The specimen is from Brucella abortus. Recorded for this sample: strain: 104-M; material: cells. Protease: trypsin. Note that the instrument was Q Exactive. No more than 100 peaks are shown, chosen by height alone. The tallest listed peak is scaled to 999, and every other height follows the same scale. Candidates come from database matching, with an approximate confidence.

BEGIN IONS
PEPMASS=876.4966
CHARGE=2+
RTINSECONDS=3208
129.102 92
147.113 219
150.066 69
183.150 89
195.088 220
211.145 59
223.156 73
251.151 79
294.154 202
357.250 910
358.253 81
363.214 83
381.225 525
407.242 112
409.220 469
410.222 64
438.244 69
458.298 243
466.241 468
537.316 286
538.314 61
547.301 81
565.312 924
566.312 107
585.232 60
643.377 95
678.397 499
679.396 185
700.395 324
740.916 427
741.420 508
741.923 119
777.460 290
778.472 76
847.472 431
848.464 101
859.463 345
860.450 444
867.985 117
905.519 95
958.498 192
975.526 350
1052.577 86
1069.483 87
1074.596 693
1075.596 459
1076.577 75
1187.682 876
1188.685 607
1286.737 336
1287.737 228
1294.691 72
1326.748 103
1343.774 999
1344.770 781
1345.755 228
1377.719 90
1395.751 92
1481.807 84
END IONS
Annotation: {"129.10": "y1-H2O", "147.11": "y1", "183.15": "internal-PL-CO", "195.09": "internal-HG", "211.15": "internal-PL", "223.16": "internal-LH-CO", "251.15": "internal-LH", "294.15": "internal-HGV", "357.25": "y3", "358.25": "y3 M+1", "381.23": "a4", "407.24": "internal-LHGV", "409.22": "b4", "410.22": "b4 M+1", "438.24": "a5", "458.30": "y4", "466.24": "b5", "537.32": "a6", "538.31": "a6 M+1", "547.30": "b6-H2O", "565.31": "b6", "566.31": "b6 M+1", "643.38": "y6", "678.40": "b7", "679.40": "b7 M+1", "700.40": "y7", "740.92": "y14++", "741.42": "y14++ M+1", "741.92": "y14++ M+2", "777.46": "b8", "847.47": "y8", "867.99": "precursor-NH3++", "905.52": "b9", "958.50": "y9-NH3", "975.53": "y9", "1052.58": "b10", "1074.60": "y10", "1075.60": "y10 M+1", "1187.68": "y11", "1188.69": "y11 M+1", "1286.74": "y12", "1287.74": "y12 M+1", "1294.69": "b13", "1326.75": "y13-NH3", "1343.77": "y13", "1344.77": "y13 M+1", "1377.72": "b14-H2O", "1395.75": "b14"}
Assignment: GTLHGVIVQFGGQTPLK, 99%
Chemical formula: C80H130N22O22
Mass error: +3.2 ppm
Explained intensity: 90%
Protein's organism: Brucella abortus
Measured neutral mass: 1750.979 Da
Residues the ladder does not order: G1-L3, G12-Q13, P15-L16